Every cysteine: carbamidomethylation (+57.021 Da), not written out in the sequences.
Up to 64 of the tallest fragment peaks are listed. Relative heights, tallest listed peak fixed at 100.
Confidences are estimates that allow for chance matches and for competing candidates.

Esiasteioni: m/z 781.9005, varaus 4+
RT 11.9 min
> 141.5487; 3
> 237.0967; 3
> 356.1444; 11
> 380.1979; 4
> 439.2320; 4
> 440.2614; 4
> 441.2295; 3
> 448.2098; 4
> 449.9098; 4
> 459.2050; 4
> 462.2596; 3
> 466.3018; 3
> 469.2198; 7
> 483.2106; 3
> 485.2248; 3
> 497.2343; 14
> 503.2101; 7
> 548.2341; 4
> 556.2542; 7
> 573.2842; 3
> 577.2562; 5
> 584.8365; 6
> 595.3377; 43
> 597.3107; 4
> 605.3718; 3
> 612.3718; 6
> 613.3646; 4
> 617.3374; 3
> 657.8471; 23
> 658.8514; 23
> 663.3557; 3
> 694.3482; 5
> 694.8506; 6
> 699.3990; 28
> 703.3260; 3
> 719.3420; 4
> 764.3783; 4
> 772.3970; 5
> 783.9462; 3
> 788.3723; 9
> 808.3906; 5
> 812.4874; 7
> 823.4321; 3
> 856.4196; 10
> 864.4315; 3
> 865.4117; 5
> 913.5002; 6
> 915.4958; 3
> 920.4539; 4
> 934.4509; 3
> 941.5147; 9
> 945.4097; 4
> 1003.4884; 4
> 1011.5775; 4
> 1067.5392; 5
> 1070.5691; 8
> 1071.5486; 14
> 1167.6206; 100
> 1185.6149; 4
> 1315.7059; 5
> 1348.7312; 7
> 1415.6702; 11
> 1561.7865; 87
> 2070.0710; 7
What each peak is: none made
Matches: unidentified
Observed mass: 3123.573 Da

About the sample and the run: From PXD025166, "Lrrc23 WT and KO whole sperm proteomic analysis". Biological source: Mus musculus. Experimental condition: material: sperm; genotype: wild type; extract: urea lysate, trypsin digest. For digestion, trypsin was used. Note that the instrument was timsTOF Pro.